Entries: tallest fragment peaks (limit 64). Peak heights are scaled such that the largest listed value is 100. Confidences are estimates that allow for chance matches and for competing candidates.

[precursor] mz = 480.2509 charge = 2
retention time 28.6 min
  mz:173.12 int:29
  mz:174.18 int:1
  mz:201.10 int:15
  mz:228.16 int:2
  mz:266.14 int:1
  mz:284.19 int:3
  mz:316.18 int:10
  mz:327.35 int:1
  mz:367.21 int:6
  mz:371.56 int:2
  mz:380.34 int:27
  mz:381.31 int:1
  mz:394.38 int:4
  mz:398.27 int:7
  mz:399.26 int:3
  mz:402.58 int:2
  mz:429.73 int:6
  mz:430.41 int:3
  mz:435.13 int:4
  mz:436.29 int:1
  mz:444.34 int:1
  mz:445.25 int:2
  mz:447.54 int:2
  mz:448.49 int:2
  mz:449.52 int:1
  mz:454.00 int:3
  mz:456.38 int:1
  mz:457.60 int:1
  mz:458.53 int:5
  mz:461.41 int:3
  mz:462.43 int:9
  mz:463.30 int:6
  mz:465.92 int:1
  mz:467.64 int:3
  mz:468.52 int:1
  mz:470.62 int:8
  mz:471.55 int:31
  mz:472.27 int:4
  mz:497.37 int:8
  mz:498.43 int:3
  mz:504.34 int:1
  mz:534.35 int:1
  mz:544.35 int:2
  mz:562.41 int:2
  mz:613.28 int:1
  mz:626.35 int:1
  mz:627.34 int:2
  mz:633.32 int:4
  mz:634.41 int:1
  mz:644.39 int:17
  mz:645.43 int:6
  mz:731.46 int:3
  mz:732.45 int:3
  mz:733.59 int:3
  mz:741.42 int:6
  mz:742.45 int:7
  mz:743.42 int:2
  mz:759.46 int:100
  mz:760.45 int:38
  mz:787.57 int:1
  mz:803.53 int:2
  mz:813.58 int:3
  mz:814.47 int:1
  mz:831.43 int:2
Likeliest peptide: TVDFVNHK
Match confidence: very high, 99%
Alternatives: -
PTMs: none | Theoretical neutral mass: 958.4872 Da | Mass error: +0.0 ppm | Bond coverage: 7 of 7 | From protein: Glucose-6-phosphate isomerase (pgi, Q180C9) | Location: 357-364 | Species: Clostridioides difficile | Neutral mass: 958.487 Da
Peak labels: 173.12: a(2) | 201.10: b(2) | 284.19: y(2) | 316.18: b(3) | 380.34: y(6)++ or y(3)-H2O | 398.27: y(3) | 399.26: y(3) isotope | 429.73: y(7)++ | 463.30: b(4) | 471.55: precursor-H2O++ | 497.37: y(4) | 498.43: y(4) isotope | 544.35: b(5)-H2O | 644.39: y(5) | 645.43: y(5) isotope | 741.42: y(6)-H2O | 742.45: y(6)-NH3 | 743.42: y(6)-NH3 isotope | 759.46: y(6) | 760.45: y(6) isotope | 813.58: b(7) | 814.47: b(7) isotope

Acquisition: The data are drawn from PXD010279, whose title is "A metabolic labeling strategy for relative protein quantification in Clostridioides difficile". The origin of the sample is Clostridioides difficile 630. Recorded for this sample: strain: 630Δerm; material: cells; extract: cytosolic protein fraction; medium: brain heart infusion (BHI) complex medium; time: late exponential phase; internal standard: 15N-labelled cells grown on 15N-CDCM. The protein sample was treated with trypsin for digestion. Spectra were recorded on LTQ Orbitrap Velos using CID fragmentation. Fragment m/z values are accurate only to about 0.5.